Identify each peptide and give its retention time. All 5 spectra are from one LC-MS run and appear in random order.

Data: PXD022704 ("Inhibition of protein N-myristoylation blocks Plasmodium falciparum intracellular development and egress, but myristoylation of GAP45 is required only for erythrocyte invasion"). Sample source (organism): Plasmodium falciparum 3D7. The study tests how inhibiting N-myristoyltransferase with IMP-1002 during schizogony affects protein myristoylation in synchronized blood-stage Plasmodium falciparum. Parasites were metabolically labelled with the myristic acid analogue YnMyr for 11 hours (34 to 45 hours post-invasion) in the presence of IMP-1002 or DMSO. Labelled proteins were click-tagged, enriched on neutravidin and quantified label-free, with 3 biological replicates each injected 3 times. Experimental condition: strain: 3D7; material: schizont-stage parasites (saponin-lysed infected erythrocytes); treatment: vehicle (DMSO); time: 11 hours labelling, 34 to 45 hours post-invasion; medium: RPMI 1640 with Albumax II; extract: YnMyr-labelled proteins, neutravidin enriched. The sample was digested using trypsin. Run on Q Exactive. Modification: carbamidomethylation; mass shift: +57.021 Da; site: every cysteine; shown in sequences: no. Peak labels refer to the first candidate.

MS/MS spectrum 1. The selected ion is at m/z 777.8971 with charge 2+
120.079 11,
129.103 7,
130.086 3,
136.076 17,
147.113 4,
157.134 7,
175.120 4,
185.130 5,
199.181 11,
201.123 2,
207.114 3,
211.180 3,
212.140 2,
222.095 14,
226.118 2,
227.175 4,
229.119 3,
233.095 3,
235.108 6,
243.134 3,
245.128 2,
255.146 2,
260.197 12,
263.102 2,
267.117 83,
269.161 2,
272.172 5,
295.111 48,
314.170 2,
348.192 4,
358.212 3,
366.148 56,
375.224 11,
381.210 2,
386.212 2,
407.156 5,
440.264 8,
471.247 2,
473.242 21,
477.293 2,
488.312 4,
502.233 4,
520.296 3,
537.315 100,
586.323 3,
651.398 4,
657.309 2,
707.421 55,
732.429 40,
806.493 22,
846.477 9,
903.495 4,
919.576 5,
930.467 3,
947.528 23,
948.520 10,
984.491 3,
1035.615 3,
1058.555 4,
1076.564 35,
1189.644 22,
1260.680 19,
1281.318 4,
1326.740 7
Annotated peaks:
y1: 147.113
y2: 260.197
y3: 375.224
y4: 488.312
y6: 732.429
y7: 846.477
y8: 947.528
y9: 1076.564
y10: 1189.644
y11: 1260.680
b2: 295.111
b3: 366.148
y1-H2O: 129.103
y1-NH3: 130.086
y9-H2O: 1058.555
y10-H2O 2+: 586.323
a2: 267.117
int(AL-CO): 157.134
int(AL): 185.130
int(LD-CO): 201.123
int(YA-CO): 207.114
int(LD): 229.119
int(YA): 235.108
int(LE): 243.134
int(PF): 245.128
int(ALE): 314.170
int(YAL): 348.192
int(PFL): 358.212
int(PFLD): 473.242
immonium F: 120.079
immonium Y: 136.076
Match: MYALETNPFLDLK [99%]
Likely also present: LLGSFDLVGIPPAPR, 2+, precursor 776.45. Ions: y1 175.120, b2 227.175, y2 272.172, y4 440.264, y5 537.315, y7 707.421, y8 806.493, y9 919.576
RT: 82.8 min

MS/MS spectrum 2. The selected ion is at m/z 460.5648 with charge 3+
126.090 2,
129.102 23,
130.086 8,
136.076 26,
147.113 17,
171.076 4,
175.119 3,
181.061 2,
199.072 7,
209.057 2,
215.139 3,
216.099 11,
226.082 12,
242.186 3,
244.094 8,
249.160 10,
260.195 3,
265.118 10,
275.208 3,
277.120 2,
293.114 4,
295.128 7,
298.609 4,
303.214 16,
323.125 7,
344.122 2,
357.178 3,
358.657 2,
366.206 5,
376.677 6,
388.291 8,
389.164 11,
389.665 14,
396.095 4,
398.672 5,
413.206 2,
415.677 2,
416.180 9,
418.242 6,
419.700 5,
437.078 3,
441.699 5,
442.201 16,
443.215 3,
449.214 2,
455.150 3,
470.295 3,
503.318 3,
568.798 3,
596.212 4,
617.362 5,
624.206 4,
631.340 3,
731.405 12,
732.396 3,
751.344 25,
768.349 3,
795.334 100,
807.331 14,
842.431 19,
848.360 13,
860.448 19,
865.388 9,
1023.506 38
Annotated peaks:
y1: 147.113
y2: 275.208
y3: 388.291
y4: 503.318
y5: 617.362
y6: 731.405
y6 2+: 366.206
y7: 860.448
y8: 1023.506
y9 2+: 568.798
b2: 244.094
b3: 357.178
y1-H2O: 129.102
y1-NH3: 130.086
y7-H2O: 842.431
b2-H2O: 226.082
a2: 216.099
int(NND): 344.122
immonium Y: 136.076
Match: NEIYENNDLKK [99%]
RT: 22.7 min

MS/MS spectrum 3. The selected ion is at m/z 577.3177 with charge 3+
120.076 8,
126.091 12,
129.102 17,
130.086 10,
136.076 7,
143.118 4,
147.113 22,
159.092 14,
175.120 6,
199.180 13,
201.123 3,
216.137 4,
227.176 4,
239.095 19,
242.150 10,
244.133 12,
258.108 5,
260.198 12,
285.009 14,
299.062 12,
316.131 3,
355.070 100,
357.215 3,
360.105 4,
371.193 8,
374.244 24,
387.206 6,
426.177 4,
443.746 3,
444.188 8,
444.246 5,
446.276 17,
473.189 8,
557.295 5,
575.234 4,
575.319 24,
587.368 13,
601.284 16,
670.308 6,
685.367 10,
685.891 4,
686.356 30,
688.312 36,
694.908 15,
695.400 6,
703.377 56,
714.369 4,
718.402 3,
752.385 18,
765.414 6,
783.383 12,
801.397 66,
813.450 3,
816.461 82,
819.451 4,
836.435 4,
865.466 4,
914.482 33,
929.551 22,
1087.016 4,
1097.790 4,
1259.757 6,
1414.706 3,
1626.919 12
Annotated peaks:
y1: 147.113
y2: 260.198
y3: 446.276
y4: 575.319
y5: 703.377
y6: 816.461
y7: 929.551
y12 2+: 765.414
b2: 201.123
b4: 444.246
b6: 688.312
b7: 801.397
b8: 914.482
y1-H2O: 129.102
y1-NH3: 130.086
y5-H2O: 685.367
y5-NH3: 686.356
b6-H2O: 670.308
b7-H2O: 783.383
precursor 2+: 865.466
int(LL-CO): 199.180
int(LL): 227.176
int(LQ): 242.150
int(QE): 258.108
int(EW): 316.131
int(DDE): 360.105
int(LQE): 371.193
int(QEW-H2O): 426.177
int(QEW): 444.188
int(DDEL): 473.189
immonium W: 159.092
Match: LSKDDELLLQEWLK [99%]
RT: 86.7 min

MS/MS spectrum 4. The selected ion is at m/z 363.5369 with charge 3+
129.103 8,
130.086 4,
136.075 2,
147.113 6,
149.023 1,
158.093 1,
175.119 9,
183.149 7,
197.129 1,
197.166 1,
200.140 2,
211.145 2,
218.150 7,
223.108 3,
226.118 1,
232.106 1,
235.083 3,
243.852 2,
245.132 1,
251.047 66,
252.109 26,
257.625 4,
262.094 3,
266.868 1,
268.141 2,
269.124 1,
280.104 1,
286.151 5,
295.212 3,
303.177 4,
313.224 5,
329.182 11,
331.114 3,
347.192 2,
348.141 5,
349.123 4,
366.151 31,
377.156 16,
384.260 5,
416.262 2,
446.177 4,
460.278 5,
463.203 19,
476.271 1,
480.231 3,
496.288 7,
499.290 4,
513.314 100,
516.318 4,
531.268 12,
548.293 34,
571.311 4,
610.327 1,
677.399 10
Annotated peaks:
y1: 175.119
y2: 303.177
y3: 416.262
y4: 513.314
b2: 252.109
b3: 366.151
b4: 463.203
b4 2+: 232.106
y1-NH3: 158.093
y2-NH3: 286.151
y4-NH3: 496.288
b2-NH3: 235.083
b3-H2O: 348.141
b3-NH3: 349.123
b4-NH3: 446.177
int(PI-CO): 183.149
int(PI): 211.145
Match: NHNPIPIQR [99%]
RT: 22.3 min

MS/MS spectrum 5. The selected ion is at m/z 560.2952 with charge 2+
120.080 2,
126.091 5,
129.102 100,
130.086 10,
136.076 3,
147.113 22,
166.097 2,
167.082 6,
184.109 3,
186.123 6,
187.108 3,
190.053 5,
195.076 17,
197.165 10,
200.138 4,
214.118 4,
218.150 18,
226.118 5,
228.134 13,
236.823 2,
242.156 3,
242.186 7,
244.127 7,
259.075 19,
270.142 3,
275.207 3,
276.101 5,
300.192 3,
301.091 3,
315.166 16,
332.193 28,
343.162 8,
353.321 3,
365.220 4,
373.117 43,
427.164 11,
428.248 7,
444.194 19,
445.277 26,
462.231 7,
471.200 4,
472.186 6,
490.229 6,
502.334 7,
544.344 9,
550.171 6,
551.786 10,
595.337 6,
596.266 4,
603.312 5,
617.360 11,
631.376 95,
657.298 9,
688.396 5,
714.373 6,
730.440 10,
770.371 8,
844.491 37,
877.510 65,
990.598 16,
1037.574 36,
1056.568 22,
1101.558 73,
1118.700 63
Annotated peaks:
y1: 147.113
y2: 218.150
y3: 332.193
y4: 445.277
y5: 544.344
y6: 631.376
y7: 730.440
y8: 844.491
b2: 276.101
y1-H2O: 129.102
y1-NH3: 130.086
y2-H2O: 200.138
y3-NH3: 315.166
y4-NH3: 428.248
b2-NH3: 259.075
b3-NH3: 373.117
b4-H2O: 471.200
b4-NH3: 472.186
b6-H2O: 657.298
precursor-NH3 2+: 551.786
int(SVI): 300.192
Match: QM(+15.99)NVSVINAK [99%]
RT: 25.3 min